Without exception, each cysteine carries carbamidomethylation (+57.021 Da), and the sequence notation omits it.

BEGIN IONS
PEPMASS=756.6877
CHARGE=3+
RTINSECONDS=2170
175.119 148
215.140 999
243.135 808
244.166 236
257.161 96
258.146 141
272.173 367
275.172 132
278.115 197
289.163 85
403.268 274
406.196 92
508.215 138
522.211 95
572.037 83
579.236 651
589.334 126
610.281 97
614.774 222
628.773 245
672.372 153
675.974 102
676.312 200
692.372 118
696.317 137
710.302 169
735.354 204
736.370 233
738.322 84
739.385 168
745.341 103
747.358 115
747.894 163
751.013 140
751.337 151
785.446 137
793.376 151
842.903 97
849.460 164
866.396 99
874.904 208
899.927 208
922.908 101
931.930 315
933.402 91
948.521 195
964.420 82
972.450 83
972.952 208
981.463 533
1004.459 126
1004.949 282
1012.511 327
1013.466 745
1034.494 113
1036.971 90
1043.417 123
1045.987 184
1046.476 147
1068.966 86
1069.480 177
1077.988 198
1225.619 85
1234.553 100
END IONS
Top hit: none found
Measured neutral mass: 2267.041 Da

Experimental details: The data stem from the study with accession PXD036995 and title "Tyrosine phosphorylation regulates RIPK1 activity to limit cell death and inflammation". Organism: Homo sapiens. Recorded for this sample: strain: HEK293T; material: cells; genotype: overexpression of Flag-tagged human RIPK1; treatment: anti-Flag pull-down of Flag-RIPK1; extract: anti-Flag immunoprecipitate, in-gel tryptic digest. The proteins had been digested by trypsin. MS/MS on Orbitrap Fusion, fragmentation by HCD.